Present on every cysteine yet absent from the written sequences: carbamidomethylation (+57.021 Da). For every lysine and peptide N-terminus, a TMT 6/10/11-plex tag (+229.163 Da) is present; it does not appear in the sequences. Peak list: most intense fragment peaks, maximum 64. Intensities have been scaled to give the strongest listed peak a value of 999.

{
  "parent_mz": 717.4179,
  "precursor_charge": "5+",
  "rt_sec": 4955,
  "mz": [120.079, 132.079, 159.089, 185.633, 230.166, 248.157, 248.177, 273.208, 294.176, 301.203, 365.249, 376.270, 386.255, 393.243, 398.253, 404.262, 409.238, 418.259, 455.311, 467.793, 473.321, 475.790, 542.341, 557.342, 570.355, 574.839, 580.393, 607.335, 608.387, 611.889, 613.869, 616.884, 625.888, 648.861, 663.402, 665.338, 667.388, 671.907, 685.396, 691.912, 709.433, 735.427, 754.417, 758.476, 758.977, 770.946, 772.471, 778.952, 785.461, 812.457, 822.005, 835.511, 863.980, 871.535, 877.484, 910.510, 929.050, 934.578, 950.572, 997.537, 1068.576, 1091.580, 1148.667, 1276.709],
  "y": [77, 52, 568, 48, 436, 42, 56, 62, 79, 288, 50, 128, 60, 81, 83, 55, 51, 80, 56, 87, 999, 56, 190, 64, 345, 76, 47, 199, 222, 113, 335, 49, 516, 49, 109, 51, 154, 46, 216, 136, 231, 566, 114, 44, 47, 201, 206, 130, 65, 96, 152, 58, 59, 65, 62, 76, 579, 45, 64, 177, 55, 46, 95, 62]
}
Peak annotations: 376.270 y1 +K, 473.321 y2 +P, 685.396 y4 +PD, 570.355 y6 2+ +PK, 613.869 y7 2+ +S, 663.402 y8 2+ +V, 691.912 y9 2+ +G, 735.427 y10 2+ +S, 770.946 y11 2+ +A, 863.980 y12 2+ +W, 301.203 b1 +A, 398.253 b2 +P, 608.387 b4 +PL, 709.433 b5 +T, 625.888 b8 2+ +PSK, 772.471 b11 2+ +PPV, 822.005 b12 2+ +V, 871.535 b13 2+ +V, 929.050 b14 2+ +D, 455.311 y2-H2O, 667.388 y4-H2O, 616.884 b8-H2O 2+, 273.208 a1, 580.393 a4, 294.176 int PPV, 393.243 int PPVV, 409.238 int PPLT, 542.341 int PSK, 607.335 int PPVVVD, 835.511 int PSKPPV, 159.089 Imm-W, 230.166 intact tag
Matches:
1. APPLTPSKPPVVVDWASGVSPKPDPK	99%
PTMs: only the fixed ones
Molecular formula: C156[13C]16H276N34[15N]4O43
Precursor error: -13.0 ppm
Explained intensity: 77%
Protein: RAS guanyl-releasing protein 1 (Rasgrp1, Q9Z1S3)
Organism: Mus musculus
Residues the ladder does not order: P3-L4, P6-K8, P9-V11, P21-K22, P23-D24

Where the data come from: Organism: Mus musculus. Recorded for this sample: run type: fraction series; material: striatum; mixed conditions: vehicle + L-dopa and sitagliptin + L-dopa; fraction: fraction 01. Cleaved with trypsin. Spectra from Orbitrap Exploris 240, fragmentation method HCD.